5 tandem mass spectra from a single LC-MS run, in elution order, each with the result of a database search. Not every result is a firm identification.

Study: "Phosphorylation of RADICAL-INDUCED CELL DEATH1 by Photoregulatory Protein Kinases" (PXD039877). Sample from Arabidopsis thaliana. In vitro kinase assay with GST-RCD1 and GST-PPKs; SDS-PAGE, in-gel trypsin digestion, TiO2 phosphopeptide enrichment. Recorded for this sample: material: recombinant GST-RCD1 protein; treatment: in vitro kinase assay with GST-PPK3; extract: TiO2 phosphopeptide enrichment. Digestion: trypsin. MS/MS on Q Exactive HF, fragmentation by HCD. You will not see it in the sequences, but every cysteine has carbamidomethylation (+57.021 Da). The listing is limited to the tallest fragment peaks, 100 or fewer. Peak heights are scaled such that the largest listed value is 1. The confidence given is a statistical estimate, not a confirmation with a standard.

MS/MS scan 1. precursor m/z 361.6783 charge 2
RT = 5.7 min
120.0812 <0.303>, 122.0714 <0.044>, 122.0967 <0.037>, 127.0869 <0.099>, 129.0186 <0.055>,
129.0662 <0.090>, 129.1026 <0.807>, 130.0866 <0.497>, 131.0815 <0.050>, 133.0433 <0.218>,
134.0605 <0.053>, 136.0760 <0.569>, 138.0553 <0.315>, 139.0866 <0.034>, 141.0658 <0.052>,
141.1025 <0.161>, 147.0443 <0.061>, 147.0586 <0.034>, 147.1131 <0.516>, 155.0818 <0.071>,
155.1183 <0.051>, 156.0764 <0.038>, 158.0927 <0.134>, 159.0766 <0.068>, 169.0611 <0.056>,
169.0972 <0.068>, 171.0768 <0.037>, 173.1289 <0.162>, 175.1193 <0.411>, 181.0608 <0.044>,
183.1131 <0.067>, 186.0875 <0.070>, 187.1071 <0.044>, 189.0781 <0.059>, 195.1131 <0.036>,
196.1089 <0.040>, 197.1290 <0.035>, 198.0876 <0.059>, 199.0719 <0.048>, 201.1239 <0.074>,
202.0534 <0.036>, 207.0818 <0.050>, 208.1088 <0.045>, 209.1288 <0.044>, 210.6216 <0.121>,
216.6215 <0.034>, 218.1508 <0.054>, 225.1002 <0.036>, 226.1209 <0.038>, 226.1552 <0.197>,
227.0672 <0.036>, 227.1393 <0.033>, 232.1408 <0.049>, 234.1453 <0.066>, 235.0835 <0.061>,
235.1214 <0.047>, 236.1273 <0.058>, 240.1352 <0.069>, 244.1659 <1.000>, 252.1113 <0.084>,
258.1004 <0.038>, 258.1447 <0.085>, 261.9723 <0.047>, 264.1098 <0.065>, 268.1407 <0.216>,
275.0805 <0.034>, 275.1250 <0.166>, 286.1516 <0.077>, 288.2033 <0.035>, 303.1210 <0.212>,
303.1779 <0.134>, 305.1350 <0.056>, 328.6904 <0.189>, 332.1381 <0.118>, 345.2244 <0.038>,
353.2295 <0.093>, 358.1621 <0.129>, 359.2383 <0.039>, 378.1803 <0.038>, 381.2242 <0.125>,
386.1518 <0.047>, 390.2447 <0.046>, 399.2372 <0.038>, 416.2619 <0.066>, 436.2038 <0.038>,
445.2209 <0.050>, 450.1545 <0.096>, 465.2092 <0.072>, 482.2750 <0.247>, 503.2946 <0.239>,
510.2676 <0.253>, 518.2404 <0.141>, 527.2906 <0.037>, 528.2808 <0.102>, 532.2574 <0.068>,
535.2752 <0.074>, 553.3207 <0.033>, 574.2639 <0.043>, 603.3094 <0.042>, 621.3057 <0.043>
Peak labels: 129.1026 y1-H2O | 130.0866 y1-NH3 | 131.0815 a2 | 133.0433 immonium C(cam) | 141.0658 b2-H2O | 147.1131 y1 | 159.0766 b2 | 201.1239 y2-NH3 | 218.1508 y2 | 240.1352 b3-H2O | 258.1447 b3 | 378.1803 y3 | 465.2092 y4 | 621.3057 y6
Hits:
1. TGVSCAK 85%
2. anything else 15%
Modifications: only the fixed ones; Precursor mass error: -1.1 ppm; Cleavages seen: 6 of 6

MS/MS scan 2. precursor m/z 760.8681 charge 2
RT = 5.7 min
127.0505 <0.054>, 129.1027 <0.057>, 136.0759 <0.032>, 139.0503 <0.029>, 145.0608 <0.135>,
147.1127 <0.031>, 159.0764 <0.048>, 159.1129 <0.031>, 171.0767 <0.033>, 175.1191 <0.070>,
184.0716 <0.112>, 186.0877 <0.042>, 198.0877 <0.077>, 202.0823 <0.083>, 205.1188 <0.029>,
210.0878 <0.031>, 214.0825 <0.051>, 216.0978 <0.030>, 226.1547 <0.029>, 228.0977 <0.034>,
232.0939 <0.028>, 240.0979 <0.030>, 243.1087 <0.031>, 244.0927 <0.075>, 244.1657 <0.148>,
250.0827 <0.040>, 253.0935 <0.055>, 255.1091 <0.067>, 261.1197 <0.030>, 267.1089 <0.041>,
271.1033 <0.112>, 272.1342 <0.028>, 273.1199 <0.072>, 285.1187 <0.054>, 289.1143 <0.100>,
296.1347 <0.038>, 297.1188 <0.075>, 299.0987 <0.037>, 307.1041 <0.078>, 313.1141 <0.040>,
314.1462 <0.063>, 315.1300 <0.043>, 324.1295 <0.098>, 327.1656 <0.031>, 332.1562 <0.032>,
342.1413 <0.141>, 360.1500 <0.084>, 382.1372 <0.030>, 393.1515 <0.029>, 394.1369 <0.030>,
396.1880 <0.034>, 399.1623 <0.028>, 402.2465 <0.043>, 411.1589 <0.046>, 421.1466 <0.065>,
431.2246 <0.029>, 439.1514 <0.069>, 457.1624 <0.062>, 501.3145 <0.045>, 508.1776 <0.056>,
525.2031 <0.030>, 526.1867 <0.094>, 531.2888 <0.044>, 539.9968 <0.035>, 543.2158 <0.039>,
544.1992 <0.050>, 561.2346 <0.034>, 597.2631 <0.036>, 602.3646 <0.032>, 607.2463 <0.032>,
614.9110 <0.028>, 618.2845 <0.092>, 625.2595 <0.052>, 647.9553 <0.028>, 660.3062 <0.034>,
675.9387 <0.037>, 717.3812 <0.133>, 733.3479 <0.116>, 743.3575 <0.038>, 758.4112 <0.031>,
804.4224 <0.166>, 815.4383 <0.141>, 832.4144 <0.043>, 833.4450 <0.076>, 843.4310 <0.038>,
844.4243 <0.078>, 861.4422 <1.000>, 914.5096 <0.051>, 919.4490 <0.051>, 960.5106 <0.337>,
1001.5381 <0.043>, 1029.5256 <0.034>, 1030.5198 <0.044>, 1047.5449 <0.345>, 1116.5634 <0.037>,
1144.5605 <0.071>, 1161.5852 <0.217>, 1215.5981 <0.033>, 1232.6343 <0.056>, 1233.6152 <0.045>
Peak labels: 127.0505 b2-H2O | 129.1027 y1-H2O | 145.0608 b2 | 147.1127 y1 | 159.0764 internal SA | 184.0716 b3-H2O | 186.0877 internal AN | 198.0877 internal GSA-H2O | 202.0823 b3 | 214.0825 internal SGS-H2O | 216.0978 internal GSA | 226.1547 y2-H2O | 232.0939 internal SGS | 244.1657 y2 | 255.1091 internal SAN-H2O | 261.1197 a4 | 271.1033 b4-H2O | 273.1199 internal SAN | 289.1143 b4 | 332.1562 a5 | 342.1413 b5-H2O | 360.1500 b5 | 431.2246 y8++ | 501.3145 y4 | 543.2158 b7-H2O | 544.1992 b7-NH3 | 602.3646 y5 | 804.4224 y7 | 843.4310 y8-H2O | 844.4243 y8-NH3 | 861.4422 y8 | 960.5106 y9 | 1029.5256 y10-H2O | 1030.5198 y10-NH3 | 1047.5449 y10 | 1144.5605 y11-NH3 | 1161.5852 y11 | 1215.5981 y12-NH3 | 1232.6343 y12
Hits:
1. GSGSANSVGSS(fo)TTRPK 75%
2. GSGSANSVGS(fo)STTRPK 10%
3. GSGSANSVGSST(fo)TRPK 5%
The site of the modification is ambiguous.

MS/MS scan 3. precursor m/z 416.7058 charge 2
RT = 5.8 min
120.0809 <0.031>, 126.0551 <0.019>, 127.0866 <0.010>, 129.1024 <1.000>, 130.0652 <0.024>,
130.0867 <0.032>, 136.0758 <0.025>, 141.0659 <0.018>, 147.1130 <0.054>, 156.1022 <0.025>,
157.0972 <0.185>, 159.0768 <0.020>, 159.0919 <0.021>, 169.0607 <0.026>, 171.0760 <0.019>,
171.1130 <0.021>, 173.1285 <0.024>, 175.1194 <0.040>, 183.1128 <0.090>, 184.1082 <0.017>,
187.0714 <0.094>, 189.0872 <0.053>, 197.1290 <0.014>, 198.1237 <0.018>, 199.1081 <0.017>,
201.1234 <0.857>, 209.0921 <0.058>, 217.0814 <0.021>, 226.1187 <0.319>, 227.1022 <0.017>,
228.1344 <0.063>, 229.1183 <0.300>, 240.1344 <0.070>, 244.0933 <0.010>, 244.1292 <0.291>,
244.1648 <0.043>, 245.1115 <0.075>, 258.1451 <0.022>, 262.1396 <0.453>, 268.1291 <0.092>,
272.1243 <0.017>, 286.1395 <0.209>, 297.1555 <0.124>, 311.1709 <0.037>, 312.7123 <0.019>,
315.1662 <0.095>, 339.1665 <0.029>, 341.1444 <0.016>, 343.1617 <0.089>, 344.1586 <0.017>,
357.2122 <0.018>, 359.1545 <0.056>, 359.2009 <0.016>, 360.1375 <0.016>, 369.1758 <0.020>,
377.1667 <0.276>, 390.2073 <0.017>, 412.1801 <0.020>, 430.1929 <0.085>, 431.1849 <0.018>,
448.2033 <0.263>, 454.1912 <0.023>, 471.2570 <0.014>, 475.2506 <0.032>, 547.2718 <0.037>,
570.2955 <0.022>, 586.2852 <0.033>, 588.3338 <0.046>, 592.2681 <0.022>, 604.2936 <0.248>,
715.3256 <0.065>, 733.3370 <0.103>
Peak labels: 129.1024 internal GV-CO | 157.0972 internal GV | 159.0768 internal EG-CO | 169.0607 internal EG-H2O | 171.1130 internal VA | 187.0714 internal EG | 201.1234 a2 | 228.1344 internal GVA | 229.1183 b2 | 244.1292 y2-H2O | 245.1115 y2-NH3 | 258.1451 a3 | 262.1396 y2 | 268.1291 b3-H2O | 286.1395 b3 | 315.1662 internal ADK | 343.1617 internal GVAD | 359.1545 y3-H2O | 360.1375 y3-NH3 | 377.1667 y3 | 430.1929 y4-H2O | 448.2033 y4 | 547.2718 y5 | 586.2852 y6-H2O | 604.2936 y6 | 715.3256 y7-H2O | 733.3370 y7
Hits:
1. VEGVADKD 99%
Modifications: none; Precursor mass error: -0.4 ppm; Cleavages seen: 6 of 7

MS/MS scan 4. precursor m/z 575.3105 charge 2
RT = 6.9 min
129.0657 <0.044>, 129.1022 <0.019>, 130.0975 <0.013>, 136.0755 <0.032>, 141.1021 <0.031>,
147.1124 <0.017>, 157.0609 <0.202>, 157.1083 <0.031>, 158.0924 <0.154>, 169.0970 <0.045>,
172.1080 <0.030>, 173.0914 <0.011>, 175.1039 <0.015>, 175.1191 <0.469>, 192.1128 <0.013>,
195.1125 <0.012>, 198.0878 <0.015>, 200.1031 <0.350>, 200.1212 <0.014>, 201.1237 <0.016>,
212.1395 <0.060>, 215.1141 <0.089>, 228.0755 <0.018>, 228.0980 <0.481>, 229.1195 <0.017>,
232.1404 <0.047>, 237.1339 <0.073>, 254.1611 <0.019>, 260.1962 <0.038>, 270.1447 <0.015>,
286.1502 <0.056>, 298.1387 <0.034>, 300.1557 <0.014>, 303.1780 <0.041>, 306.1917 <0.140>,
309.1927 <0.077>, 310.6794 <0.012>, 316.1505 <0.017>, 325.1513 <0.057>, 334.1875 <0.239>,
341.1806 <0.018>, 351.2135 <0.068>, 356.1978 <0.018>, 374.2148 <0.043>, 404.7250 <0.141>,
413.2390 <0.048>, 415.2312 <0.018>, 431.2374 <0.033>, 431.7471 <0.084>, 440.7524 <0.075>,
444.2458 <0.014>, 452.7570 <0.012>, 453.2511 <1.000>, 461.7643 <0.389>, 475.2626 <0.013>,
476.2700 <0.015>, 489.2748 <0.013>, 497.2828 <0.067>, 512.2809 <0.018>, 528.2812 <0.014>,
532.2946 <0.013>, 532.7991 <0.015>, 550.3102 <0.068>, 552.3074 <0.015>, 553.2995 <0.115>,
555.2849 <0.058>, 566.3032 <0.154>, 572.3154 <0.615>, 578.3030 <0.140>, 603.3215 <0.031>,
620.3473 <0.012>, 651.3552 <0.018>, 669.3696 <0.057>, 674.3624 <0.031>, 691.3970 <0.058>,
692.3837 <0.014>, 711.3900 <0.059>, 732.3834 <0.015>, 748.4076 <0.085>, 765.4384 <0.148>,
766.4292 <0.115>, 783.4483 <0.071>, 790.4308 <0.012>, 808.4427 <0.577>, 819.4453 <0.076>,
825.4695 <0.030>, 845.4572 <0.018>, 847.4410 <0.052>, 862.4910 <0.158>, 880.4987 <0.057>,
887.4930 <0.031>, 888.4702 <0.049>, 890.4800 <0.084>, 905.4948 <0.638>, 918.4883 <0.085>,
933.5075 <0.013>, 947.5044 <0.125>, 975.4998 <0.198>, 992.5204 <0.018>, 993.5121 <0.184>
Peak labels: 129.0657 a2 | 141.1021 internal AP-CO | 157.0609 b2 | 157.1083 y1-H2O | 158.0924 y1-NH3 | 169.0970 internal AP | 173.0914 internal TA | 175.1191 y1 | 195.1125 internal PP | 200.1031 a3 | 215.1141 y2-NH3 | 228.0980 b3 | 232.1404 y2 | 254.1611 internal PR | 270.1447 internal PTA | 286.1502 y3-NH3 | 303.1780 y3 | 325.1513 b4 | 341.1806 internal PTAA | 351.2135 internal PPR | 356.1978 y7-NH3++ | 374.2148 y4 | 404.7250 y8-NH3++ | 413.2390 y8++ | 452.7570 y9-H2O++ | 453.2511 y9-NH3++ | 461.7643 y9++ | 475.2626 y5 | 497.2828 y10++ | 532.7991 y11++ | 550.3102 a6 | 555.2849 y6-NH3 | 566.3032 p-H2O++ | 572.3154 y6 | 578.3030 b6 | 620.3473 internal PPRPTA | 711.3900 y7-NH3 | 808.4427 y8-NH3 | 819.4453 a9 | 825.4695 y8 | 847.4410 b9 | 890.4800 a10 | 905.4948 y9-NH3 | 918.4883 b10 | 947.5044 a11 | 975.4998 b11
Hits:
1. (fo)-GAAPPRPTAAGR 85%
2. anything else 15%
Modifications: formylation on the N-terminus; Precursor mass error: +1.2 ppm; Cleavages seen: 10 of 11

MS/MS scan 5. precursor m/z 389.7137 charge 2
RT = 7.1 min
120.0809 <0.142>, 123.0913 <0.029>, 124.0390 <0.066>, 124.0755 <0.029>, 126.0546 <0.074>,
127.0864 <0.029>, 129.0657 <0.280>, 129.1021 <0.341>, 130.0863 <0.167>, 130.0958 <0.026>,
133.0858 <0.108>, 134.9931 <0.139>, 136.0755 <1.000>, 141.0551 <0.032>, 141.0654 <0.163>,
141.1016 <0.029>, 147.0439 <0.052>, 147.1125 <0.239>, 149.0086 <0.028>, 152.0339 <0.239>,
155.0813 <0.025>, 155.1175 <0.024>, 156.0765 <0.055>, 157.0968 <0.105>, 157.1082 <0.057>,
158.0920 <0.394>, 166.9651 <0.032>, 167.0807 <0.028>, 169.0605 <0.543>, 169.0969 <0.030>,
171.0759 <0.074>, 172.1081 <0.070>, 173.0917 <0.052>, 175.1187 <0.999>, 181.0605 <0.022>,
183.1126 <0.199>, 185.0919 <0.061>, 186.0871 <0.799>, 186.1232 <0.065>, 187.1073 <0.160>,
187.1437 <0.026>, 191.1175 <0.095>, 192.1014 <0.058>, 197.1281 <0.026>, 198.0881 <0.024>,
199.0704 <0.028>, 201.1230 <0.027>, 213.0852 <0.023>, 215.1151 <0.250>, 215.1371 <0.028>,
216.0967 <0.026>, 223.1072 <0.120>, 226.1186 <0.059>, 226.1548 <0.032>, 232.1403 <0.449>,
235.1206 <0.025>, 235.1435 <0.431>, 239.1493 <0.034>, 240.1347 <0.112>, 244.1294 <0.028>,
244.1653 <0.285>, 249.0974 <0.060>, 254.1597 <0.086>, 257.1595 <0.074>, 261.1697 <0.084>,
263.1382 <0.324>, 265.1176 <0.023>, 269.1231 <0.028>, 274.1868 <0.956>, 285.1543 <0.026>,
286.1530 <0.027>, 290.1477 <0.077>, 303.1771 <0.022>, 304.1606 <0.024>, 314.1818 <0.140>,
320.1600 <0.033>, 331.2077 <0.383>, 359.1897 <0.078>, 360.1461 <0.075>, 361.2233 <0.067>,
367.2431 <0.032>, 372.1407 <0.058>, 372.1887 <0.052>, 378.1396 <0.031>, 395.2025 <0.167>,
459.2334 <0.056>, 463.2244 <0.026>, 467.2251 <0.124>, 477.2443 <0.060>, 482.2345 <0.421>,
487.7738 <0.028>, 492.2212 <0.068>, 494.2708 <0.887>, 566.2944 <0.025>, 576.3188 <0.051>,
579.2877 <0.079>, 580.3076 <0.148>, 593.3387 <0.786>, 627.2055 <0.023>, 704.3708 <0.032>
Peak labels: 129.1021 internal VG-CO | 136.0755 immonium Y | 157.0968 internal VG | 157.1082 y1-H2O | 158.0920 a2 | 169.0605 b2-NH3 | 175.1187 y1 | 186.0871 b2 | 215.1151 y2-NH3 | 232.1403 y2 | 235.1435 internal VY-CO | 257.1595 a3 | 263.1382 internal VY | 285.1543 b3 | 314.1818 y3-NH3 | 320.1600 internal YVG | 331.2077 y3 | 477.2443 y4-NH3 | 494.2708 y4 | 576.3188 y5-NH3 | 593.3387 y5 | 704.3708 y6-NH3
Hits:
1. GQVYVGR 98%
Modifications: none; Precursor mass error: -0.6 ppm; Cleavages seen: 5 of 6